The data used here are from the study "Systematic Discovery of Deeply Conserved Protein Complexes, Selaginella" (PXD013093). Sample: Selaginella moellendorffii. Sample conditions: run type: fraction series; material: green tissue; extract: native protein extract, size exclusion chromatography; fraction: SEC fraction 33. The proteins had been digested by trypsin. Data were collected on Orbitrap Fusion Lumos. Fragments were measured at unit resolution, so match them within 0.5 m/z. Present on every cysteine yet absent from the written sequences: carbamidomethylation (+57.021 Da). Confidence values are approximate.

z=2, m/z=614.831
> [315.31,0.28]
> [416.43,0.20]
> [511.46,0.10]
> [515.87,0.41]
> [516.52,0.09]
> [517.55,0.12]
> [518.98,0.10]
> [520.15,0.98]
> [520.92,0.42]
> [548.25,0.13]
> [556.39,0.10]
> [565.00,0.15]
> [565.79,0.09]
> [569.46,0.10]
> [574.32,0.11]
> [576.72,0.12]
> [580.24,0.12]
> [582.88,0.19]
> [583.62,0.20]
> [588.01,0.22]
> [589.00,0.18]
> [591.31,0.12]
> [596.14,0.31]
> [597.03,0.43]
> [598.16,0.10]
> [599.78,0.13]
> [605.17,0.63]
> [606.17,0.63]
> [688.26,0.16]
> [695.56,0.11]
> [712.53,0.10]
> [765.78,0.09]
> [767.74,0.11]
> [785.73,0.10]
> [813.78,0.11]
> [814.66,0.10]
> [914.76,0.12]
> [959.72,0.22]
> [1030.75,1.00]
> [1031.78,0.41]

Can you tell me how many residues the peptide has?
12 amino acid residues.

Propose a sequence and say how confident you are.
VVANNDVTTPAK
Estimated confidence: 99%

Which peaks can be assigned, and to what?
1030.75	y10
606.17	prec-H2O++
515.87	y10++
1031.78	y10 isotope
315.31	y3
959.72	y9
416.43	y4
914.76	b9
517.55	y5
695.56	b7-NH3
712.53	b7

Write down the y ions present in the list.
y3, y4, y5, y9 and y10.

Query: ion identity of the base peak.
What appears at m/z 1030.75 is y10, namely the last 10 residues (ANNDVTTPAK), charge 1+.

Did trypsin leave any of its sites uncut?
No site was missed.